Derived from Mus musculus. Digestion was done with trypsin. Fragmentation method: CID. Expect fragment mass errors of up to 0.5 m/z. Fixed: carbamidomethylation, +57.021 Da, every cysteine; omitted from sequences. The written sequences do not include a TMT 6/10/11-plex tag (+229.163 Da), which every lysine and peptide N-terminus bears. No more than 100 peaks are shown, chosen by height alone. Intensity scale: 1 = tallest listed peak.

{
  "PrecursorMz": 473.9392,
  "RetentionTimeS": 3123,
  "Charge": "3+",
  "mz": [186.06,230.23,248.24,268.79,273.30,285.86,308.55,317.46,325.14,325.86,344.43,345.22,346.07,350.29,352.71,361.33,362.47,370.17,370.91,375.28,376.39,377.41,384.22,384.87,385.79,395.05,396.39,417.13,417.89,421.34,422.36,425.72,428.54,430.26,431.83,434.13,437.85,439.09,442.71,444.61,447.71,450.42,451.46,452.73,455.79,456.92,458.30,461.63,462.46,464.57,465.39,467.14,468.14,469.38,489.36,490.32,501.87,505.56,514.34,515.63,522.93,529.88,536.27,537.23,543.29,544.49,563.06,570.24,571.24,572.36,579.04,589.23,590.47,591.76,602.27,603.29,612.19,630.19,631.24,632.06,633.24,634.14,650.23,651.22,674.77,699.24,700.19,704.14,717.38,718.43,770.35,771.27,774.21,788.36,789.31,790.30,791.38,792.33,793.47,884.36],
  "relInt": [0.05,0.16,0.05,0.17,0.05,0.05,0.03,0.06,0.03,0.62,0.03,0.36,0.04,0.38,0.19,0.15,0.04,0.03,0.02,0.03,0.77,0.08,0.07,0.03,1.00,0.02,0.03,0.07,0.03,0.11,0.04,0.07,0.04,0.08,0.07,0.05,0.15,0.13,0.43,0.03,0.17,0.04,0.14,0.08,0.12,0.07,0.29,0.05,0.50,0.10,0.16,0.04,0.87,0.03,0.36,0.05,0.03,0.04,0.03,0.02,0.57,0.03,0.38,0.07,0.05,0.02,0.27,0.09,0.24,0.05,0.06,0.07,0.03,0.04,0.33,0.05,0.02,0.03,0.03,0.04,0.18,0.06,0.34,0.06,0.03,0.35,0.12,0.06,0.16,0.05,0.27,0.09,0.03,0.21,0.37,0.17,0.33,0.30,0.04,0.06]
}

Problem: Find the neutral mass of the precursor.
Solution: Neutral mass: 1418.796 Da; formula: (m/z − 1.00728) × 3.

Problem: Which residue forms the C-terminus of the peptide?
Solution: K, that is, lysine.

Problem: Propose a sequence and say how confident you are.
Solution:
1. VLQEANCK 99%

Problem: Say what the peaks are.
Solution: y2++ at 268.79, y3++ at 325.86, b4++ at 350.29, y4++ at 361.33, y1+ at 376.39, y1+ isotope at 377.41, b5++ at 385.79, b6++ at 442.71, prec-H2O+++ at 468.14, b7++ at 522.93, y2+ at 536.27, y2+ isotope at 537.23, b3+ at 570.24, y3-NH3+ at 633.24, y3-NH3+ isotope at 634.14, y3+ at 650.23, y3+ isotope at 651.22, b4+ at 699.24, b4+ isotope at 700.19, b5+ at 770.35, b5+ isotope at 771.27, b6+ at 884.36

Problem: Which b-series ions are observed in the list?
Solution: b3, b4, b5, b6 and b7.

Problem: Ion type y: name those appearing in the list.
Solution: y1, y2, y3 and y4.